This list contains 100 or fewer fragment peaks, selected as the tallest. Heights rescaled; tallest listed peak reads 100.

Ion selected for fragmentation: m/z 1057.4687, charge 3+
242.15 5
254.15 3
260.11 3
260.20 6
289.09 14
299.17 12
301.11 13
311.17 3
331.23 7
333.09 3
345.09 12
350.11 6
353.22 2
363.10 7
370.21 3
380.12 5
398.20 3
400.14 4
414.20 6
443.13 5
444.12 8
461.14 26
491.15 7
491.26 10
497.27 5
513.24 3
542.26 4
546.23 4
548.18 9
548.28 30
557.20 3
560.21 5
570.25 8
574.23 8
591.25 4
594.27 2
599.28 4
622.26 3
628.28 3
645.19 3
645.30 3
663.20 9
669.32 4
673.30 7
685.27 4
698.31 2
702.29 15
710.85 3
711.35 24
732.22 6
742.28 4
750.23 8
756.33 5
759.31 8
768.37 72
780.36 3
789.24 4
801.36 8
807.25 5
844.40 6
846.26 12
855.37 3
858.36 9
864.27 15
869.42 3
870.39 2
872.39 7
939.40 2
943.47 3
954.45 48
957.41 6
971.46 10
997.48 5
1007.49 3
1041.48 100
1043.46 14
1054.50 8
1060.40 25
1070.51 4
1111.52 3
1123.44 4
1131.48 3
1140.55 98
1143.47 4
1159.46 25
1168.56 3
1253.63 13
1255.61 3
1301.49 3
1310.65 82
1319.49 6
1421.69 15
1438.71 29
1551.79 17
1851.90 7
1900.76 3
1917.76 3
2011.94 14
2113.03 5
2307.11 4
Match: DSC[+57.0215]QGDSGGPVVC[+57.0215]N[+0.9840]GQLQGIVSWGYGC[+57.0215]ALK
Probability: 90%
Next best: DSC[+57.0215]QGDSGGPVVC[+57.0215]NGQ[+0.9840]LQGIVSWGYGC[+57.0215]ALK (10%)
Localization is not certain.
Modified residues: carbamidomethylation on C3, carbamidomethylation on C13, deamidation on N14 and carbamidomethylation on C27 | Formula: C132H204N38O47S3 | Calculated monoisotopic mass: 3169.3903 Da | Precursor mass error: -1.9 ppm | Matched intensity: 77% | Cleavages seen: 23 of 29 | Order not shown by the fragments: D1-C3, P10-V11, N14-Q16, L29-K30
Explained peaks, assuming the first:
- internal QL, 242.15
- internal GPV, 254.15
- internal VC[+57.0215], 260.11
- y2, 260.20
- internal C[+57.0215]Q, 289.09
- internal GQL, 299.17
- internal QGD, 301.11
- internal GGPV, 311.17
- y3, 331.23
- internal C[+57.0215]N[+0.9840]G, 333.09
- b3-H2O, 345.09
- internal GPVV, 353.22
- b3, 363.10
- internal QLQ, 370.21
- internal N[+0.9840]GQL, 414.20
- internal C[+57.0215]QGD, 461.14
- b4, 491.15
- y4, 491.26
- b5, 548.18
- y5, 548.28
- internal PVVC[+57.0215]N[+0.9840]G, 628.28
- b6-H2O, 645.19
- b6, 663.20
- y13-H2O^2, 710.85
- y6, 711.35
- b7-H2O, 732.22
- b7, 750.23
- y7, 768.37
- b8-H2O, 789.24
- b8, 807.25
- b9-H2O, 846.26
- b9, 864.27
- y8, 954.45
- y9, 1041.48
- b11, 1060.40
- a12, 1131.48
- y10, 1140.55
- b12, 1159.46
- y11, 1253.63
- b13-H2O, 1301.49
- y12, 1310.65
- b13, 1319.49
- y13-NH3, 1421.69
- y13, 1438.71
- y14, 1551.79
- y17, 1851.90
- b19, 1917.76
- y18, 2011.94
- y21, 2307.11

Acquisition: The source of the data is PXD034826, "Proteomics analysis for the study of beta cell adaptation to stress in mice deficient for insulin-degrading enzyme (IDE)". Organism(s): Mus musculus. Sample details: strain: NOD; material: pancreatic islets. The digestion used trypsin. What were the spectra measured on? timsTOF. Fragment m/z values are singly charged equivalents where a charge could be assigned, and as recorded otherwise.